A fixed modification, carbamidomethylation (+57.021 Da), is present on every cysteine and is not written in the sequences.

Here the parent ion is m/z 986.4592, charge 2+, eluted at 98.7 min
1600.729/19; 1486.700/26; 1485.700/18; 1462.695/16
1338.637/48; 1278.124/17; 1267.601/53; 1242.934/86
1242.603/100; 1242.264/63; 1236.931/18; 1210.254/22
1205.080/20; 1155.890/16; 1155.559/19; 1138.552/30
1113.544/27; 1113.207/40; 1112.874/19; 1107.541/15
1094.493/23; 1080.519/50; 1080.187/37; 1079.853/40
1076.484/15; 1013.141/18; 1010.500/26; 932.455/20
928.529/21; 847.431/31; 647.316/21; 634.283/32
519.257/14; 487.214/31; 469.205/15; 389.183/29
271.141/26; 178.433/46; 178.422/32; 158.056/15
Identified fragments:
1267.601 y10
1338.637 y11
634.283 b5
487.214 b4
847.431 y7
1138.552 y9
1010.500 y8
271.141 b2
1486.700 y12 isotope
647.316 y5
1600.729 y13
1485.700 y12
158.056 b1
469.205 b4-H2O
519.257 y4
Proposed peptide: [+43.0058]-NLTDFAEQYSIQDWAK, probability 85%
Mods: carbamylation on the N-terminus
Chemical formula: C88H126N22O30
Explained intensity: 33%
Cleavages seen: 11 of 15
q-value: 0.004
Protein's organism: Homo sapiens
Residues the ladder does not order: S10-I11, D13-K16

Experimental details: Source species: Homo sapiens. The sample: material: synovial fluid, immunoprecipitated; clinical group: rheumatoid arthritis. Protein digestion was performed with trypsin. Spectra were recorded on Orbitrap Fusion Lumos using HCD fragmentation.